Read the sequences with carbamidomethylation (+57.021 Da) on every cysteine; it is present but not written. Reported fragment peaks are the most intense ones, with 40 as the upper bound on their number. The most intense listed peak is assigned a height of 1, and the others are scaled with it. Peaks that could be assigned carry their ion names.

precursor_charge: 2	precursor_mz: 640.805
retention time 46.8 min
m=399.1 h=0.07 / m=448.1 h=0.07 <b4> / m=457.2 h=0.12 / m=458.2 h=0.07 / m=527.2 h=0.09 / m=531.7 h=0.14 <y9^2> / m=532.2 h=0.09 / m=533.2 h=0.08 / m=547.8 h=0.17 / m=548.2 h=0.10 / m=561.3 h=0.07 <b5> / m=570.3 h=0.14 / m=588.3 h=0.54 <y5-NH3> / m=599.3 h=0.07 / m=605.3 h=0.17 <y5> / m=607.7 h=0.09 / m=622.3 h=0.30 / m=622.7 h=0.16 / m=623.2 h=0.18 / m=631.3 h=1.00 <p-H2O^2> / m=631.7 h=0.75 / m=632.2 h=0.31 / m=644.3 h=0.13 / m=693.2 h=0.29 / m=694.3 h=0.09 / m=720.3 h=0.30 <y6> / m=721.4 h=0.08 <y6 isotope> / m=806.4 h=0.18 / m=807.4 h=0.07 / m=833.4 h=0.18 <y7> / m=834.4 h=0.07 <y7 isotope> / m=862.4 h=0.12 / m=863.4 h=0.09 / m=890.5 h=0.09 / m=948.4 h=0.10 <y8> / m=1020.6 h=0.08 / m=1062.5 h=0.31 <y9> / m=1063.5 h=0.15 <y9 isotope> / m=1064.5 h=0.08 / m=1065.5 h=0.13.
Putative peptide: AFNDLDEESLK (confident)
Modifications: none | Molecular formula: C55H85N13O22 | Calculated mass: 1279.5932 Da | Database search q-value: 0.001 | Observed mass: 1279.595 Da | Order not fixed by the main ion series: A1-F2, E7-K11

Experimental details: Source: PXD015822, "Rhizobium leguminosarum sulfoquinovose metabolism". Sample: Rhizobium cf. leguminosarum. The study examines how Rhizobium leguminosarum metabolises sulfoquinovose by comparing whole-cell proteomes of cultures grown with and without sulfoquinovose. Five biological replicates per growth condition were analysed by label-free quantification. Proteins were cut into peptides with trypsin. Note that the data were acquired on LTQ Orbitrap Elite with CID fragmentation. Fragments were measured at unit resolution, so match them within 0.5 m/z.